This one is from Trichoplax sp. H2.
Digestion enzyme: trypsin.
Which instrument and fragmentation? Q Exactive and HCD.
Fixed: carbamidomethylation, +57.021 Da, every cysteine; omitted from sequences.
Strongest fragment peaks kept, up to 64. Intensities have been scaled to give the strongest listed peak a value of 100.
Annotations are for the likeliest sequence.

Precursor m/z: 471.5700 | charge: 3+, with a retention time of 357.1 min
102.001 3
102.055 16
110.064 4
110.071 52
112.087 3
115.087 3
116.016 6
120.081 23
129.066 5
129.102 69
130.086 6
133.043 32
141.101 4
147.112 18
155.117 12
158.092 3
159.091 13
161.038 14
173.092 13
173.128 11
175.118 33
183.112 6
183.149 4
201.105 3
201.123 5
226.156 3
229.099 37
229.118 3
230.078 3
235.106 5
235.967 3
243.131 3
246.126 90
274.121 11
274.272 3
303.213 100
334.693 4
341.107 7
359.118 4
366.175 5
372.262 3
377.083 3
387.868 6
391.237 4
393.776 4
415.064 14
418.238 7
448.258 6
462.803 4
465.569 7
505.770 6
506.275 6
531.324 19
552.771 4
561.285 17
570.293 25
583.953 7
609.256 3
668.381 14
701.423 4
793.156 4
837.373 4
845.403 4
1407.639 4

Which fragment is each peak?
ion	m/z
y1	175.118
y2	303.213
y3	418.238
y4	531.324
y5	668.381
y5^2+	334.693
y6^2+	391.237
y7^2+	448.258
y8^2+	505.770
y9^2+	570.293
b2	274.121
y1-NH3	158.092
y9-H2O^2+	561.285
a1	133.043
a2	246.126
p-H2O^3+	465.569
int. ID-CO	201.123
int. ID	229.118
int. DN	230.078
int. LE	243.131
int. EDN-H2O	341.107
int. EDN	359.118
int. HID	366.175
immonium E	102.055
immonium H	110.071
immonium R-NH3	112.087
y8^2+ isotope	506.275

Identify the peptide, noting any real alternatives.
CLEDNLHIDKR
Confidence: confident, 99%
Runners-up: n/a